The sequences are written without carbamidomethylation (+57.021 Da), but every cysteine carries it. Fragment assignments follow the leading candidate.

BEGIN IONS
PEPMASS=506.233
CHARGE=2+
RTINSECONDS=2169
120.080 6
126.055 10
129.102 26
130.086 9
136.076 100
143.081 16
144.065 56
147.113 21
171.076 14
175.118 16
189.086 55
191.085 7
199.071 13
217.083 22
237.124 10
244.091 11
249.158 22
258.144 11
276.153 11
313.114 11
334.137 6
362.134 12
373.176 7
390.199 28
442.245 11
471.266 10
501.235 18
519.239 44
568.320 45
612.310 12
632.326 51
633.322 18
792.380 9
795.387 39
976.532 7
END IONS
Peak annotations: 147.113 y1 +K | 276.153 y2 +E | 390.199 y3 +N | 519.239 y4 +E | 632.326 y5 +I | 795.387 y6 +Y | 217.083 b2 +DT | 129.102 y1-H2O | 130.086 y1-NH3 | 258.144 y2-H2O | 373.176 y3-NH3 | 501.235 y4-H2O | 199.071 b2-H2O | 362.134 b3-H2O | 189.086 a2 | 244.091 int. EN | 136.076 imm. Y
Proposed sequence: DTYIENEK (99%)
Calculated monoisotopic mass: 1010.4557 Da
Matched intensity: 63%
Bond coverage: 6 of 7
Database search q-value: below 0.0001
Protein's organism: Rattus norvegicus
Precursor neutral mass: 1010.451 Da
Order not fixed by the main ion series: D1-T2

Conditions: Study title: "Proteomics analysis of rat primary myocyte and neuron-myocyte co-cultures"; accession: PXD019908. The sample material stems from Rattus norvegicus. The study asks how sympathetic neurons affect cardiomyocyte network dynamics and conduction, using neonatal rat cardiomyocyte monocultures and sympathetic stellate neuron–cardiomyocyte co-cultures. Label-free proteomics compared co-cultures with myocyte monocultures. Only the co-culture runs are in this set. The proteins underwent trypsin digestion. Tandem mass spectra were obtained on Q Exactive.